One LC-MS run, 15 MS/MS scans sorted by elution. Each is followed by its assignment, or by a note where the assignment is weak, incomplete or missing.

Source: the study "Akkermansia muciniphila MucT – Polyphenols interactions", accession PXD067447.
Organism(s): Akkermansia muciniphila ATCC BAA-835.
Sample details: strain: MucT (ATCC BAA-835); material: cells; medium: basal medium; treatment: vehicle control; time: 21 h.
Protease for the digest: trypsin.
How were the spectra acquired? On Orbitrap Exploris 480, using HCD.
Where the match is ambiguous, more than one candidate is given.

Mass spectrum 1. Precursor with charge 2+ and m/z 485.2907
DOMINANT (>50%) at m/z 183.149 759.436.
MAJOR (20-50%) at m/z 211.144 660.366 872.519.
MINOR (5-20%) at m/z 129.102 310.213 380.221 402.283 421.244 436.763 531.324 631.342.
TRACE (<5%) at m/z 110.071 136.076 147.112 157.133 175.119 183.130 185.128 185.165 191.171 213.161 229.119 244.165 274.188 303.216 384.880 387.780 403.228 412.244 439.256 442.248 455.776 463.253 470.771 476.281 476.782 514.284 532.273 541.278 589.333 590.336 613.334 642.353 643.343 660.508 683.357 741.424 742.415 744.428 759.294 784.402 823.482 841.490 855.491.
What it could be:
1. PLVEEVRK - very strong, 99%
Matched intensity: 85% | Bonds covered: 7 of 7 | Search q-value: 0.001 | Species: Akkermansia muciniphila
What each peak is: {"y1-H2O": 129.102, "y1": 147.112, "a2": 183.149, "LV-CO internal": 185.165, "b2": 211.144, "LV internal": 213.161, "VE internal": 229.119, "y2": 303.216, "b3": 310.213, "y6^2": 380.221, "y3": 402.283, "b7-H2O^2": 403.228, "b4-H2O": 421.244, "y7^2": 436.763, "b4": 439.256, "p-H2O^2": 476.281, "p-NH3^2": 476.782, "y4": 531.324, "y5-H2O": 642.353, "y5-NH3": 643.343, "y5": 660.366, "y6-H2O": 741.424, "y6-NH3": 742.415, "y6": 759.436, "y7-NH3": 855.491, "y7": 872.519}

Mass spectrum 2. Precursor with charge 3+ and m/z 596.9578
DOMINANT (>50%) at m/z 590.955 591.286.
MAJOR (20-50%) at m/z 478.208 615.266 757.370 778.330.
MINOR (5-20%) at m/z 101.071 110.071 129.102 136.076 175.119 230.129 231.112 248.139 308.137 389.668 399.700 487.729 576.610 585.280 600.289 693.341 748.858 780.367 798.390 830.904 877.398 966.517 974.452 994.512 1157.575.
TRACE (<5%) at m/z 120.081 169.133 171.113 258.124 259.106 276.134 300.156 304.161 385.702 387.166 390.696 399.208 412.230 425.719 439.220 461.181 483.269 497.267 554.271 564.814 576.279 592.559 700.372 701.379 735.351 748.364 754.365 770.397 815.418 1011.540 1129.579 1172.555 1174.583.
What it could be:
1. QFQGRPTPVYHC[Propionamide]ER - strong, 90%
Matched intensity: 85% | Bonds covered: 11 of 13 | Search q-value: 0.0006 | Species: Akkermansia muciniphila
What each peak is: {"a1": 101.071, "imm. H": 110.071, "imm. F": 120.081, "imm. Y": 136.076, "y1": 175.119, "a2": 248.139, "b2-H2O": 258.124, "b2-NH3": 259.106, "b2": 276.134, "b5-H2O^2": 300.156, "y2": 304.161, "y4^2": 308.137, "b3-NH3": 387.166, "y5^2": 389.668, "b7-H2O^2": 399.208, "b7-NH3^2": 399.700, "GRPT internal": 412.230, "y3-NH3": 461.181, "y3": 478.208, "y7^2": 487.729, "b9-H2O^2": 497.267, "y13^3": 554.271, "p-H2O^3": 590.955, "p-NH3^3": 591.286, "b5-NH3": 600.289, "y4": 615.266, "y11^2": 693.341, "y12-H2O^2": 748.364, "y12-NH3^2": 748.858, "y12^2": 757.370, "y5": 778.330, "b7-NH3": 798.390, "b7": 815.418, "y13^2": 830.904, "y6": 877.398, "y7": 974.452, "b9-NH3": 994.512, "b9": 1011.540, "b10-NH3": 1157.575, "y9": 1172.555}

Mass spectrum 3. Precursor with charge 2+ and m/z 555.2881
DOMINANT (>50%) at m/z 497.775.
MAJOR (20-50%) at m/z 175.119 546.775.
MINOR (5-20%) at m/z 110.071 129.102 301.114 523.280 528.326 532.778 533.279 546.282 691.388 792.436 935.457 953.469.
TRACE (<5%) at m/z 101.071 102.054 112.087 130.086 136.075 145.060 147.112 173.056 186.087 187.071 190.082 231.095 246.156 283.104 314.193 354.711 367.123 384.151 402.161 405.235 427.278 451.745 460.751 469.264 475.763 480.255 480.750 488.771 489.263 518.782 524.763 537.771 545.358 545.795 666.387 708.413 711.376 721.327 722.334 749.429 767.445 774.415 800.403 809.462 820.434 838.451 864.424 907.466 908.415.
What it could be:
1. N[Deamidated]GQTYTIRR - very strong, 98%
Matched intensity: 71% | Bonds covered: 5 of 8 | Species: Akkermansia muciniphila
What each peak is: {"imm. Q": 101.071, "imm. R-NH3": 112.087, "imm. Y": 136.075, "a2": 145.060, "b2": 173.056, "y1": 175.119, "GQ internal": 186.087, "b3-H2O": 283.104, "b3": 301.114, "y2-NH3": 314.193, "y5^2": 354.711, "b4-H2O": 384.151, "b4": 402.161, "y6^2": 405.235, "y3-NH3": 427.278, "y7-NH3^2": 460.751, "y7^2": 469.264, "y8-H2O^2": 488.771, "y8-NH3^2": 489.263, "y8^2": 497.775, "y4-NH3": 528.326, "p-H2O^2": 546.282, "p-NH3^2": 546.775, "y5-NH3": 691.388, "y5": 708.413, "y6-NH3": 792.436, "y6": 809.462, "a8": 907.466, "b8": 935.457}

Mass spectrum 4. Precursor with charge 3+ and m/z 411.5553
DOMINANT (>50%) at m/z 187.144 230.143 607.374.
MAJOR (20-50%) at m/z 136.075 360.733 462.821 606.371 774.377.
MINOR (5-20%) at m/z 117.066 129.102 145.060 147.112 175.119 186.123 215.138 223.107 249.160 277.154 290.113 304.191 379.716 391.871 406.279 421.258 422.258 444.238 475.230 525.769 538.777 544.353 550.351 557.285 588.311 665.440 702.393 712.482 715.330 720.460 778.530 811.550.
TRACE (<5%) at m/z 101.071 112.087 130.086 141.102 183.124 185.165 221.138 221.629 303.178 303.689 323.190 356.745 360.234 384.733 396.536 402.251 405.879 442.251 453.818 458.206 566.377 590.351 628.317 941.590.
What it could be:
1. [Delta:H(2)C(2)]-RYELADQRR - moderate, 80%
What each peak is: {"imm. Q": 101.071, "imm. R-NH3": 112.087, "imm. Y": 136.075, "y1": 175.119, "b1": 183.124, "y3-NH3^2": 221.629, "y3^2": 230.143, "y6^2": 379.716, "p-NH3^3": 405.879, "y3-NH3": 442.251, "y7^2": 444.238, "b3-NH3": 458.206, "b3": 475.230, "y8^2": 525.769, "b4": 588.311, "y5-NH3": 628.317, "b6": 774.377}

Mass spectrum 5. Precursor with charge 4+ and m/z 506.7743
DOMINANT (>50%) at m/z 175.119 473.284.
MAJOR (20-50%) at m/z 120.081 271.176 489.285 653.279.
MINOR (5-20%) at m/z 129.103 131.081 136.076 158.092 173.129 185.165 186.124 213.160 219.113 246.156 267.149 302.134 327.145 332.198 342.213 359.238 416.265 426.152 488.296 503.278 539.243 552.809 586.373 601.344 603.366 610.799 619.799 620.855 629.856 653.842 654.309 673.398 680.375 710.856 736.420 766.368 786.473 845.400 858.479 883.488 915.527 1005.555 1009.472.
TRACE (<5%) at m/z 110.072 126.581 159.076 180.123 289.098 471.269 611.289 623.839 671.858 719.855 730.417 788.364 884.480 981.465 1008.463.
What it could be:
1. NC[Propionamide]HINIGTGKEISIGGLAR - moderate, 75%
What each peak is: {"imm. H": 110.072, "GT-CO internal": 131.081, "y1-NH3": 158.092, "GT internal": 159.076, "y1": 175.119, "y3^2": 180.123, "GK internal": 186.124, "y2": 246.156, "b2": 289.098, "b5^2": 327.145, "y3-NH3": 342.213, "y3": 359.238, "y4": 416.265, "b3": 426.152, "y5": 473.284, "b4": 539.243, "y6": 586.373, "y12^2": 601.344, "b11-H2O^2": 610.799, "b11-NH3^2": 611.289, "b11^2": 619.799, "y13-H2O^2": 620.855, "y13^2": 629.856, "b5": 653.279, "y7": 673.398, "b13-H2O^2": 710.856, "b13^2": 719.855, "b6": 766.368, "y8": 786.473, "y9": 915.527, "b9": 981.465}

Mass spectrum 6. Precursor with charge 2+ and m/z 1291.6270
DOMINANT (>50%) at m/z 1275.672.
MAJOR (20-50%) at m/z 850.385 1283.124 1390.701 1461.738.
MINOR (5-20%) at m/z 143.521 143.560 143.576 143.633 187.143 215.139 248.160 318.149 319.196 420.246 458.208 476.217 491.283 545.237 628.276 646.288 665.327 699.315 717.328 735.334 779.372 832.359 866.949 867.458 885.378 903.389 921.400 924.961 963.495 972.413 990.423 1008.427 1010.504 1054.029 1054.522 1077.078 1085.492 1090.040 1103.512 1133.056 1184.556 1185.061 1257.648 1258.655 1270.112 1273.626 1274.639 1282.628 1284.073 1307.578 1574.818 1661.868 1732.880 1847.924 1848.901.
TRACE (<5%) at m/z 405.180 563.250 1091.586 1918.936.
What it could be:
1. TICSASTADASIADPSKLANC[Propionamide]ATATK - strong, 90%
Matched intensity: 79% | Bonds covered: 21 of 25 | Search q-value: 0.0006 | Species: Akkermansia muciniphila
What each peak is: {"a2": 187.143, "b2": 215.139, "y2": 248.160, "b3": 318.149, "y3": 319.196, "b4": 405.180, "y4": 420.246, "b5-H2O": 458.208, "b5": 476.217, "y5": 491.283, "b6-H2O": 545.237, "b6": 563.250, "b7-H2O": 646.288, "y6": 665.327, "b8-H2O": 717.328, "b8": 735.334, "y7": 779.372, "b9-H2O": 832.359, "y17^2": 866.949, "y17^2 M+1": 867.458, "b10-H2O": 903.389, "b10": 921.400, "y9": 963.495, "b11-H2O": 990.423, "b11": 1008.427, "y20^2": 1010.504, "y21^2": 1054.029, "y21^2 M+1": 1054.522, "y10": 1091.586, "b12-H2O": 1103.512, "y23^2": 1133.056, "y24^2": 1184.556, "y24^2 M+1": 1185.061, "y12-H2O": 1257.648, "y12-NH3": 1258.655, "y12": 1275.672, "p-H2O^2": 1282.628, "p-NH3^2": 1283.124, "b14": 1307.578, "y13": 1390.701, "y14": 1461.738, "y15": 1574.818, "y16": 1661.868, "y17": 1732.880, "y18": 1847.924, "y19": 1918.936}

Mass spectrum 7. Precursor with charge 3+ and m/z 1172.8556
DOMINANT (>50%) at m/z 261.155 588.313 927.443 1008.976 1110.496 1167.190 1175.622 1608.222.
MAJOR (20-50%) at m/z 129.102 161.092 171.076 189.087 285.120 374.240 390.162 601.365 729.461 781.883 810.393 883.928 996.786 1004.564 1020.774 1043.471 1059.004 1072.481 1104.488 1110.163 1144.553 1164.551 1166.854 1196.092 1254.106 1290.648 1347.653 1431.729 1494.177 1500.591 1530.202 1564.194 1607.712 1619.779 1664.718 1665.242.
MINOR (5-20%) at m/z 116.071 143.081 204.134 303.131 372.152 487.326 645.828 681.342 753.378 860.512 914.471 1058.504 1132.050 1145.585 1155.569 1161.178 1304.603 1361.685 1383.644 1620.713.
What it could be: unassigned

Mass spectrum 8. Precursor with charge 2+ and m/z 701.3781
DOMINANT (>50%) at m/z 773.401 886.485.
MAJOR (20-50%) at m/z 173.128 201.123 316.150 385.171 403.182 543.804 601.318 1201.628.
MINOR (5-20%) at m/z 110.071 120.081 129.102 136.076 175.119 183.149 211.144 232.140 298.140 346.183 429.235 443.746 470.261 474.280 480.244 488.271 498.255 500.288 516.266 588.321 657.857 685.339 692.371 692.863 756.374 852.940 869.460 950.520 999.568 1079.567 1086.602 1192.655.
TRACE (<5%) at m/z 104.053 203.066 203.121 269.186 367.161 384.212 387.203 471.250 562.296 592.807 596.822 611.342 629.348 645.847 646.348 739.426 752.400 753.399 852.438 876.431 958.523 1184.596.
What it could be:
1. SLDSLLANNKNGR - very strong, 99%
Matched intensity: 80% | Bonds covered: 11 of 12 | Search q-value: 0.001 | Species: Akkermansia muciniphila
What each peak is: {"a2": 173.128, "y1": 175.119, "b2": 201.123, "DS internal": 203.066, "y2": 232.140, "b3-H2O": 298.140, "b3": 316.150, "y3": 346.183, "b4-H2O": 385.171, "y7^2": 387.203, "b4": 403.182, "LDSL internal": 429.235, "y8^2": 443.746, "y4": 474.280, "a5": 488.271, "b5-H2O": 498.255, "y9^2": 500.288, "b5": 516.266, "y10^2": 543.804, "y5": 588.321, "y11-NH3^2": 592.807, "y11^2": 601.318, "b6-H2O": 611.342, "b6": 629.348, "y12^2": 657.857, "y6-NH3": 685.339, "p-H2O^2": 692.371, "p-NH3^2": 692.863, "y7-NH3": 756.374, "y7": 773.401, "y8-NH3": 869.460, "y8": 886.485, "y9": 999.568, "y10": 1086.602, "y11-NH3": 1184.596, "y11": 1201.628}

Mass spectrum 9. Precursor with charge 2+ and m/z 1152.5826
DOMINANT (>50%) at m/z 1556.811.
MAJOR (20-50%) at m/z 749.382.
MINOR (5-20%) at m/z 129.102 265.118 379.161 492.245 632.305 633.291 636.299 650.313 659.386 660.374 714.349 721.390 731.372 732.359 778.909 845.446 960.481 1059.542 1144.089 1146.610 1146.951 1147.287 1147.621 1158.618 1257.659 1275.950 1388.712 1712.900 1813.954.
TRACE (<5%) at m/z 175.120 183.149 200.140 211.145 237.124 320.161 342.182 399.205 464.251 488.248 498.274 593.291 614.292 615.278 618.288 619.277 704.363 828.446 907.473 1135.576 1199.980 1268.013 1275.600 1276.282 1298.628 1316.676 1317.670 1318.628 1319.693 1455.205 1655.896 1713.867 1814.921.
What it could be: not identified

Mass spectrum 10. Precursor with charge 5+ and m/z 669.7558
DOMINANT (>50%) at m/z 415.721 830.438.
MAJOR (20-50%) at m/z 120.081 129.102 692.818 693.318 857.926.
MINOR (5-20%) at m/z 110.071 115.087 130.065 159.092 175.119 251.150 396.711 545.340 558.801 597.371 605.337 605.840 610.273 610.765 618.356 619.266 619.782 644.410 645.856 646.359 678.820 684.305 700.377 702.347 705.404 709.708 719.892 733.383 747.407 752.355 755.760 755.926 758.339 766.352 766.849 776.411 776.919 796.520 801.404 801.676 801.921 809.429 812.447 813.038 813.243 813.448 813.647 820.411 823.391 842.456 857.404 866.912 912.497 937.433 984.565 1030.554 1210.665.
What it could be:
1. AAGC[Propionamide]HVPLVADIHFKPDAAMEAAKWVEKIR - very weak, 35%
What each peak is: {"imm. H": 110.071, "a2": 115.087, "imm. F": 120.081, "imm. W": 159.092, "y1": 175.119, "y4": 545.340, "b6": 610.273, "y5": 644.410, "y18^3": 709.708, "y19^3": 747.407, "y14^2": 809.429, "y6-NH3": 813.448, "b8": 820.411, "y22^3": 842.456, "y24^3": 912.497}

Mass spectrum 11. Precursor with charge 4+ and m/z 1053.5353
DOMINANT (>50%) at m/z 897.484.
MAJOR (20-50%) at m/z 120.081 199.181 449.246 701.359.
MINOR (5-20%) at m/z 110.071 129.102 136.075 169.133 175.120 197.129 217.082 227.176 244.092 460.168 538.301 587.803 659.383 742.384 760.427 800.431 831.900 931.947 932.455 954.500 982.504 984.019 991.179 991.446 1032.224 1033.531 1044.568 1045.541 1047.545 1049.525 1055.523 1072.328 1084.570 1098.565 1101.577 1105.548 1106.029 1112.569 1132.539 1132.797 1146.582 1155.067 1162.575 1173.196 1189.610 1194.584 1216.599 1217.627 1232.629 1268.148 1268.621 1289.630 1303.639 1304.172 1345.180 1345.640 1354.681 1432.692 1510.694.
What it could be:
1. IIGDVNCVGYKLLYRDQILDQDATAESDGFPVYSLYR picked at isotope +1 - moderate, 65%
2. IIGDVN[Deamidated]CVGYKLLYRDQILDQDATAESDGFPVYSLYR - very weak, 15%
Species: Akkermansia muciniphila
What each peak is (first sequence): {"imm. F": 120.081, "imm. Y": 136.075, "PV-CO internal": 169.133, "y1": 175.120, "PV internal": 197.129, "a2": 199.181, "ES internal": 217.082, "b2": 227.176, "DQ internal": 244.092, "y7^2": 449.246, "y4": 538.301, "y5": 701.359, "y6": 800.431, "y7": 897.484, "y8": 1044.568, "y9": 1101.577, "b11": 1162.575, "y21^2": 1194.584, "y10": 1216.599, "b22^2": 1268.148, "y11": 1303.639, "b24-H2O^2": 1345.180, "y12": 1432.692}

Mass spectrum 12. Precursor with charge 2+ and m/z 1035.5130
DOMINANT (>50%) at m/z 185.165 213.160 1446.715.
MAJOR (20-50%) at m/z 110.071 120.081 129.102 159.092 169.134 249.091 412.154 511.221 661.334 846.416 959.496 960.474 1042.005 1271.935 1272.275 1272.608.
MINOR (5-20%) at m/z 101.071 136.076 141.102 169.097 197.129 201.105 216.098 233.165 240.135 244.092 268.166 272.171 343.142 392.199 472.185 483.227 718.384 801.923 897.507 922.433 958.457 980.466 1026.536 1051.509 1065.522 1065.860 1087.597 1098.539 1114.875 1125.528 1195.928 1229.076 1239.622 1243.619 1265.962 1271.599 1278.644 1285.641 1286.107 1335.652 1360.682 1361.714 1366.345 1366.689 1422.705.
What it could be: unknown

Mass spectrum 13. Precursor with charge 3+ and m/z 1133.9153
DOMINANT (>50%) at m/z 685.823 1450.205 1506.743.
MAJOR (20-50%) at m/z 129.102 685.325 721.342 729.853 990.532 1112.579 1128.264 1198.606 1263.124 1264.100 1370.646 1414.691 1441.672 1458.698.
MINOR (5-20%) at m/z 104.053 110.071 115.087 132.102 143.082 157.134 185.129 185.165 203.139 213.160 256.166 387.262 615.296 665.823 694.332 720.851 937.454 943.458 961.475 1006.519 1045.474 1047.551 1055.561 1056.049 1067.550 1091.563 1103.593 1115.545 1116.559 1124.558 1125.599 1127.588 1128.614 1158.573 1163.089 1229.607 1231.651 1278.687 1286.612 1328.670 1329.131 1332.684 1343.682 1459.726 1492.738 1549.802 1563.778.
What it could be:
1. VIDQGCRTGDLATGAPGEIRVNTAEMGDAIIAAL picked at isotope +1 - very strong, 99%
Matched intensity: 65% | Bonds covered: 17 of 33 | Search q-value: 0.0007 | Species: Akkermansia muciniphila
What each peak is: {"imm. M": 104.053, "AA-CO internal": 115.087, "y1": 132.102, "AA internal": 143.082, "y2-H2O": 185.129, "a2": 185.165, "y2": 203.139, "b2": 213.160, "y3-H2O": 256.166, "y4": 387.262, "b12^2": 615.296, "b13^2": 665.823, "b14-H2O^2": 685.325, "b14-NH3^2": 685.823, "b14^2": 694.332, "b15-H2O^2": 720.851, "b15-NH3^2": 721.342, "b15^2": 729.853, "y20^2": 1006.519, "b10": 1045.474, "b22^2": 1112.579, "p-H2O^3": 1127.588, "b11": 1158.573, "b23^2": 1163.089, "b24^2": 1198.606, "b12": 1229.607, "b25^2": 1263.124, "b26^2": 1328.670, "b14-NH3": 1370.646, "b28^2": 1414.691, "b15-NH3": 1441.672, "b29^2": 1450.205, "b15": 1458.698, "b30^2": 1506.743}

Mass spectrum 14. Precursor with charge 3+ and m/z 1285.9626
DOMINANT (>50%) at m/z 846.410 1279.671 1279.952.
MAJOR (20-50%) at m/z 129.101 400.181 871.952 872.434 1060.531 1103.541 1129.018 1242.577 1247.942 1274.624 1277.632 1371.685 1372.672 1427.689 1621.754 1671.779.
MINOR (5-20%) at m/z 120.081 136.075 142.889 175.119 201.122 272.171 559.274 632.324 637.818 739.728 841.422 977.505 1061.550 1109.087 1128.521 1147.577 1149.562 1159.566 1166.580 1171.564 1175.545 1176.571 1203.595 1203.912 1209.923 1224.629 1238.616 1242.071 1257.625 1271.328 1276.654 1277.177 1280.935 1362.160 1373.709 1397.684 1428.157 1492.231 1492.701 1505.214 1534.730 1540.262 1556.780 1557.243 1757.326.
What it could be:
1. DLNGLTEEEFMEKLRTSFDIN[Deamidated]PVDTIPGEGYAPR picked at isotope +1 - strong, 90%
Matched intensity: 48% | Bonds covered: 14 of 33 | Species: Akkermansia muciniphila
What each peak is: {"imm. F": 120.081, "imm. Y": 136.075, "y1": 175.119, "a2": 201.122, "y2": 272.171, "b4": 400.181, "y12^2": 637.818, "y8": 846.410, "y10": 1060.531, "y20^2": 1103.541, "b19^2": 1128.521, "b19^2 M+1": 1129.018, "y31^3": 1171.564, "y11": 1175.545, "b20-NH3^2": 1176.571, "b21^2": 1242.577, "y12-NH3": 1257.625, "y12": 1274.624, "p-NH3^3": 1279.952, "y13": 1371.685, "y25^2": 1427.689, "y26^2": 1492.231, "b26^2": 1505.214, "y29^2": 1671.779}

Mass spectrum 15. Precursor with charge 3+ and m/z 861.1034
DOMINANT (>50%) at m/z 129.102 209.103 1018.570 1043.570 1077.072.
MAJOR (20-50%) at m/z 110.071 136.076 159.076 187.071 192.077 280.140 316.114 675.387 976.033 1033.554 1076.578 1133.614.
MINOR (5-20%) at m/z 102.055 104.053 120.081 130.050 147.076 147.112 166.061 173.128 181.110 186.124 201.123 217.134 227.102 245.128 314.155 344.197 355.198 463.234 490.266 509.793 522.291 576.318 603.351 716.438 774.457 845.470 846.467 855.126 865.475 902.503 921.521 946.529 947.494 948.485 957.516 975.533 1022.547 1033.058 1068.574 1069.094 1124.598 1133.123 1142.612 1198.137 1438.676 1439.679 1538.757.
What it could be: unknown